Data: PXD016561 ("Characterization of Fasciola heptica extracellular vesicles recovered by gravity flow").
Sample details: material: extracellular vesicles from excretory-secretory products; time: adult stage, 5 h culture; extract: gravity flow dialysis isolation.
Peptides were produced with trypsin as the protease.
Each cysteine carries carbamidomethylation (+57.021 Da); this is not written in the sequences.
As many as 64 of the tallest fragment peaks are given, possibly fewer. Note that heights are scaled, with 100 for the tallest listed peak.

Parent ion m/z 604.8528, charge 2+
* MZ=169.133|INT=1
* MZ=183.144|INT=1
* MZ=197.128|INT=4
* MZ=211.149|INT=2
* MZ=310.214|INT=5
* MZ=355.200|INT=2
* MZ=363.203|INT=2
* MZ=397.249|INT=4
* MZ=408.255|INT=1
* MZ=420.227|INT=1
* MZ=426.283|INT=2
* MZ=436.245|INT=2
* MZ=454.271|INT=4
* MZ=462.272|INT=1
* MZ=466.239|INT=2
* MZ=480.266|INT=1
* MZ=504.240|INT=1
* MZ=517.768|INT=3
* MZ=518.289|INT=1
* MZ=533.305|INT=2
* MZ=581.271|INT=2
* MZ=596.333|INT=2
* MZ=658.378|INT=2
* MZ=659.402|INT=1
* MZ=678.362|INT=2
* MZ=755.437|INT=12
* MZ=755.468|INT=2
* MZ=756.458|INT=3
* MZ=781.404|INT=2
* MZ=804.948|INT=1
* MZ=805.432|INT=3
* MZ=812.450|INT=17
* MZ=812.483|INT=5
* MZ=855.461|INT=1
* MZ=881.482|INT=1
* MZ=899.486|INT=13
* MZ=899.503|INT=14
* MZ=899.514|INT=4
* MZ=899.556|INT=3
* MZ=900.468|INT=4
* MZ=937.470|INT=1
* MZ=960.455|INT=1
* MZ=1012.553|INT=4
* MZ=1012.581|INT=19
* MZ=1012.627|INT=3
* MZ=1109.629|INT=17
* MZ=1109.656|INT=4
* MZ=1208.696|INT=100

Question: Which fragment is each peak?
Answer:
ion	m/z
y3 +TSR	363.203
y4 +V	462.272
y6 +PV	658.378
y7 +P	755.437
y8 +G	812.450
y9 +S	899.486
y10 +L	1012.581
y11 +P	1109.629
b2 +VP	197.128
b3 +L	310.214
b4 +S	397.249
b5 +G	454.271
y9-H2O	881.482
b6-H2O	533.305
a2	169.133
p-NH3(2+)	596.333
p	1208.696
internal-PLSG	355.200

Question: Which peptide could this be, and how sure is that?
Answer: {"VPLSGPPVVTSR": "firm, 99%"}